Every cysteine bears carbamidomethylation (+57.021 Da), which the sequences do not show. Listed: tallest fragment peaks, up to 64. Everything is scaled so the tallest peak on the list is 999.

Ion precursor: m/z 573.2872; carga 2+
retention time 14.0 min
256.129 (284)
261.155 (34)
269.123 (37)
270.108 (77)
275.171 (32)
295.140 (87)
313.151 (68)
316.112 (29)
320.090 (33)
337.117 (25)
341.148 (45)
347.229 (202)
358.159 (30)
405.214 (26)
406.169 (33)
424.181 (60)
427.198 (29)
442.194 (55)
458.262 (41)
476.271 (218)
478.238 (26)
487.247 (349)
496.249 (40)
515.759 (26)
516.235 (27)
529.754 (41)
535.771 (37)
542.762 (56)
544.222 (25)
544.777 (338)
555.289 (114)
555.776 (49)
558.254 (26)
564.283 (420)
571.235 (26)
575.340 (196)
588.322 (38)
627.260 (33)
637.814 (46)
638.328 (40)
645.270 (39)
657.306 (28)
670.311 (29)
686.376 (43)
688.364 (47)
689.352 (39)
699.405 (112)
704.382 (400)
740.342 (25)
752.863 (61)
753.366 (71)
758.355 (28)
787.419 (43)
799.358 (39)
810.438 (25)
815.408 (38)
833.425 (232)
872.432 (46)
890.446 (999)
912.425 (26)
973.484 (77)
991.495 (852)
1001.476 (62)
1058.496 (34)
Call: GPTGEEVELSK, probability 99%
PTMs: none
Formula: C48H80N12O20
Precursor mass error: -1.2 ppm
Explained intensity: 77%
Bonds covered: 9 of 10
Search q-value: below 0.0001
Protein's organism: Myxococcus xanthus
Neutral mass: 1144.560 Da
Order not shown by the fragments: S10-K11
Fragment assignments: 256.129 -> b(3); 295.140 -> b(4)-H2O; 313.151 -> b(4); 316.112 -> int(GEE); 347.229 -> y(3); 358.159 -> int(EEV); 424.181 -> b(5)-H2O; 442.194 -> b(5); 458.262 -> y(4)-H2O; 476.271 -> y(4); 487.247 -> y(9)-H2O²⁺; 496.249 -> y(9)²⁺; 535.771 -> y(10)-H2O²⁺; 544.777 -> y(10)²⁺; 564.283 -> p-H2O²⁺; 571.235 -> b(6); 575.340 -> y(5); 670.311 -> b(7); 686.376 -> y(6)-H2O; 704.382 -> y(6); 815.408 -> y(7)-H2O; 833.425 -> y(7); 872.432 -> y(8)-H2O; 890.446 -> y(8); 912.425 -> b(9); 973.484 -> y(9)-H2O; 991.495 -> y(9)

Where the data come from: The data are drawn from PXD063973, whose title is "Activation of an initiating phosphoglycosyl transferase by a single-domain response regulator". Taxonomy: Myxococcus xanthus DK 1622. Experimental condition: strain: DK1622 background; material: cells. Enzyme used for proteolysis: trypsin. Mass spectrometer: Orbitrap Exploris 480. Fragmentation method: HCD.